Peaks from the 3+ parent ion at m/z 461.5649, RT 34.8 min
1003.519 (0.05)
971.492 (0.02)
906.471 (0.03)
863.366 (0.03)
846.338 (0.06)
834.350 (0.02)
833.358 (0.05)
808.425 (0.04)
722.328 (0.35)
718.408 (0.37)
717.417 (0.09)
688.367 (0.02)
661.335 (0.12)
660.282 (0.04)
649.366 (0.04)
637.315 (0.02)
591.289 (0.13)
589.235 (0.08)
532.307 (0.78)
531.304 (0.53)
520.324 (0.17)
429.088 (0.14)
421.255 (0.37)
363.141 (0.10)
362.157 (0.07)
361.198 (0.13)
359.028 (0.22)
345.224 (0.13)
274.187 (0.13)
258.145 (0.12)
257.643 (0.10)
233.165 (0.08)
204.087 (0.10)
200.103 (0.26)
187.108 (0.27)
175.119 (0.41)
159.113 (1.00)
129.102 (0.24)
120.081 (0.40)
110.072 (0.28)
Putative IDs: {"QNHPEAGEVFVR": "confident, 99%"}
PTMs: none
Precursor error: -0.7 ppm
Intensity explained: 29%
Backbone bonds with an ion: 7 of 11
Peak identities: [(175.119, "y1"), (120.081, "immonium F"), (421.255, "y3"), (110.072, "immonium H"), (520.324, "y4"), (274.187, "y2"), (363.141, "b3-NH3"), (589.235, "b5-NH3"), (362.157, "b3-H2O"), (846.338, "b8-NH3"), (1003.519, "y9"), (649.366, "y5"), (906.471, "y8"), (863.366, "b8")]

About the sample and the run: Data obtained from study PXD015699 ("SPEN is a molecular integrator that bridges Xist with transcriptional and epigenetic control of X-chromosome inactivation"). Source species: Mus musculus. The sample: material: nuclear extract; extract: GFP-trap immunoprecipitate. The protease used was trypsin. Instrument = Q Exactive HF-X; fragmentation = HCD.